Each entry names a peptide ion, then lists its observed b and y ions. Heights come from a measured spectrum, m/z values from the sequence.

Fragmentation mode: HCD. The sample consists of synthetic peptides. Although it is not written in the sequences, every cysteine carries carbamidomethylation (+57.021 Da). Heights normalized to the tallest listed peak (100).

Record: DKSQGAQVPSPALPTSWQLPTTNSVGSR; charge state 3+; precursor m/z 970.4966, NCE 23
175.119  4 [y1]
319.172  5 [y3]
459.736  10 [y9++]
516.278  10 [y10++]
583.794  7 [b12++]
640.336  8 [b13++]
673.347  5 [y12++]
715.337  6 [b7]
739.386  4 [b15++]
814.405  38 [b8]
815.913  48 [y15++]
821.411  3 [y8]
872.455  5 [y16++]
875.942  6 [b17++]
911.458  4 [b9]
918.464  100 [y9]
939.971  12 [b18++]
956.500  16 [y18++]
996.513  24 [b19++]
998.490  8 [b10]
1031.548  26 [y10]
1048.542  31 [y20++]
1159.607  16 [y11]
1166.580  11 [b12]
1197.624  8 [y23++]
1279.664  36 [b13]
1345.686  12 [y12]
1564.797  5 [b16]

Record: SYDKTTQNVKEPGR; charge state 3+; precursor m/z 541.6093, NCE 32
165.100  1 [y3++]
175.119  8 [y1]
232.140  2 [y2]
251.103  27 [b2]
293.669  12 [y5++]
329.193  80 [y3]
343.203  6 [y6++]
366.130  12 [b3]
400.225  6 [y7++]
412.693  3 [b7++]
458.236  73 [y4]
464.254  7 [y8++]
469.714  6 [b8++]
494.225  3 [b4]
514.778  25 [y9++]
519.249  2 [b9++]
565.302  73 [y10++]
583.296  1 [b10++]
586.331  79 [y5]
595.272  5 [b5]
629.349  52 [y11++]
647.817  7 [b11++]
685.399  13 [y6]
686.863  100 [y12++]
696.320  4 [b6]
724.854  1 [b13++]
768.394  5 [y13++]
799.442  15 [y7]
824.378  7 [b7]
927.501  5 [y8]
938.421  9 [b8]
1028.548  6 [y9]
1037.490  4 [b9]
1129.596  4 [y10]

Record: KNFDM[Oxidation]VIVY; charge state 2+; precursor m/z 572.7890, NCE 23
182.081  71 [y1]
243.145  1 [b2]
281.150  62 [y2]
326.642  2 [b5++]
376.176  12 [b6++]
390.214  1 [b3]
394.234  1 [y3]
432.718  51 [b7++]
482.252  17 [b8++]
493.302  1 [y4]
505.241  2 [b4]
652.276  9 [b5]
751.344  48 [b6]
864.428  100 [b7]
963.497  63 [b8]

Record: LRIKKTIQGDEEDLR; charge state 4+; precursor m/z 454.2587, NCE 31
144.605  1 [y2++]
175.119  37 [y1]
202.119  2 [y3++]
256.189  1 [b4++]
266.640  1 [y4++]
270.192  6 [b2]
288.203  100 [y2]
320.237  2 [b5++]
327.890  1 [b8+++]
346.898  1 [b9+++]
370.761  3 [b6++]
383.277  2 [b3]
385.240  14 [b10+++]
403.230  69 [y3]
427.303  8 [b7++]
428.254  2 [b11+++]
491.332  11 [b8++]
519.843  11 [b9++]
532.273  27 [y4]
577.356  42 [b10++]
639.466  3 [b5]
641.878  26 [b11++]
661.315  9 [y5]
706.399  3 [b12++]
740.514  1 [b6]
763.912  1 [b13++]
776.342  1 [y6]
833.364  2 [y7]
853.598  2 [b7]
981.657  1 [b8]

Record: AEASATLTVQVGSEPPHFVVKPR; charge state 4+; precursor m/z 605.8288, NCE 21
201.087  18 [b2]
272.124  5 [b3]
272.172  1 [y2]
327.199  1 [y8+++]
359.156  2 [b4]
359.550  1 [y9+++]
400.267  1 [y3]
430.193  3 [b5]
450.582  1 [y12+++]
483.605  6 [y13+++]
526.291  10 [y14+++]
531.241  3 [b6]
538.822  16 [y9++]
559.314  5 [y15+++]
592.997  2 [y16+++]
598.404  1 [y5]
603.343  3 [y10++]
630.691  3 [y17+++]
644.325  3 [b7]
646.859  15 [y11++]
664.374  5 [y18+++]
675.370  100 [y12++]
688.053  4 [y19+++]
717.064  4 [y20+++]
724.904  42 [y13++]
740.743  14 [y21+++]
745.373  6 [b8]
788.933  27 [y14++]
838.468  4 [y15++]
844.441  2 [b9]
888.991  5 [y16++]
945.533  1 [y17++]
972.500  10 [b10]
996.057  1 [y18++]

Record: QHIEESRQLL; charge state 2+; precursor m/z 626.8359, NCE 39
132.102  7 [y1]
266.125  18 [b2]
379.209  6 [b3]
529.346  6 [y4]
561.289  6 [b9++]
616.378  31 [y5]
745.420  37 [y6]
874.463  100 [y7]
987.547  99 [y8]

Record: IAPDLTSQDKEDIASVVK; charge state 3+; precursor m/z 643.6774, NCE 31
147.113  28 [y1]
173.128  2 [y3++]
185.128  41 [b2]
246.181  27 [y2]
345.250  6 [y3]
366.219  1 [y7++]
397.208  2 [b4]
432.282  13 [y4]
494.787  7 [y9++]
503.319  13 [y5]
552.301  3 [y10++]
599.801  1 [b11++]
616.403  11 [y6]
657.315  4 [b12++]
659.846  23 [y12++]
710.370  38 [y13++]
731.430  12 [y7]
766.912  48 [y14++]
824.425  71 [y15++]
860.472  17 [y8]
872.952  100 [y16++]
908.470  15 [y17++]
988.567  7 [y9]
1103.594  7 [y10]
1231.653  4 [y11]
1313.622  2 [b12]
1318.685  6 [y12]
1419.733  4 [y13]

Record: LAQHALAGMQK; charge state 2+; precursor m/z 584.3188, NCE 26
147.113  40 [y1]
185.128  21 [b2]
275.171  19 [y2]
313.187  19 [b3]
428.229  62 [y8++]
450.246  35 [b4]
463.233  25 [y4]
492.258  55 [y9++]
527.777  77 [y10++]
534.270  47 [y5]
634.367  17 [b6]
647.354  55 [y6]
705.404  23 [b7]
718.392  100 [y7]
762.426  17 [b8]
855.451  94 [y8]

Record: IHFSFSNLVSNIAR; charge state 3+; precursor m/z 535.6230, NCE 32
175.119  11 [y1]
246.156  5 [y2]
251.150  9 [b2]
359.240  6 [y3]
398.219  8 [b3]
417.201  4 [b7++]
473.283  16 [y4]
485.251  4 [b4]
560.315  100 [y5]
632.319  4 [b5]
659.383  42 [y6]
719.351  4 [b6]
772.468  5 [y7]
833.394  31 [b7]
886.510  4 [y8]
946.478  21 [b8]

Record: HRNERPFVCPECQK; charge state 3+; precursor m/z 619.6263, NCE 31
147.113  27 [y1]
347.181  12 [b5++]
435.202  13 [y3]
518.775  9 [b8++]
582.762  6 [y9++]
598.791  36 [b9++]
661.297  12 [y5]
711.838  100 [b11++]
782.356  5 [y12++]
791.854  20 [b12++]
821.328  6 [y6]
855.883  48 [b13++]
1164.518  7 [y9]